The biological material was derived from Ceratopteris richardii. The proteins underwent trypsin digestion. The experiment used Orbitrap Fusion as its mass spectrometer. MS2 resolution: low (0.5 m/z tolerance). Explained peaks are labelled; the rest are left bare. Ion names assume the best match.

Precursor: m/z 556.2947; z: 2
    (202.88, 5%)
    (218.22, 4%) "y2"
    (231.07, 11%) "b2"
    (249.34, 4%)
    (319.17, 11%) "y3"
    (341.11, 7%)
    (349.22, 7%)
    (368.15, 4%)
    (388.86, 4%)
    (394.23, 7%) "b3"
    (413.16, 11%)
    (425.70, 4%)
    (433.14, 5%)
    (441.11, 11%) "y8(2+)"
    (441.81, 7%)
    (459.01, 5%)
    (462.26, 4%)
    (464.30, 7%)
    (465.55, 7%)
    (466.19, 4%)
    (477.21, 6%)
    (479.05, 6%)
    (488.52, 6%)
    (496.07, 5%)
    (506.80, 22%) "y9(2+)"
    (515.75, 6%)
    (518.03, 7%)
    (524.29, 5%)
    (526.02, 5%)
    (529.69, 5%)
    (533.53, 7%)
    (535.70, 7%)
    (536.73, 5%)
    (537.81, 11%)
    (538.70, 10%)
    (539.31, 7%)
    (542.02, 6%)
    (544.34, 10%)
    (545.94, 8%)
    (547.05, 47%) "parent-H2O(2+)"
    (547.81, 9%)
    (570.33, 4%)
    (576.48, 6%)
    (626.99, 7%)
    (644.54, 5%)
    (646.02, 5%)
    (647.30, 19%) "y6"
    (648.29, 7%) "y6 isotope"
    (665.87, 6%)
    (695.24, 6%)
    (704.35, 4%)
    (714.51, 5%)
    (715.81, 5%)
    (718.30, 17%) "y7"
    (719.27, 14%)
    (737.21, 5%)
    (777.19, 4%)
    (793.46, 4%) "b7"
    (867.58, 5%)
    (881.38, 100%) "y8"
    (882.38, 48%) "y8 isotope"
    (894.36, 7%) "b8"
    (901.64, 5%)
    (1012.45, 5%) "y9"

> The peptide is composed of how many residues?
It contains 10 residues.

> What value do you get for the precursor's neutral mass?
The neutral mass is 1110.575 Da, from (m/z − 1.00728) × 2.

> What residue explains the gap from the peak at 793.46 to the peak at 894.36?
The observed gap, 100.90, agrees with the residue mass of threonine (T), 101.05.

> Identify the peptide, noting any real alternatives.
VMYASQLTAK
ID confidence: confident

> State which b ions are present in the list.
b2, b3, b7 and b8.

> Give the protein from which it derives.
Tr-type G domain-containing protein (KP509_25G007600, A0A8T2RPT8), residues 713 to 722.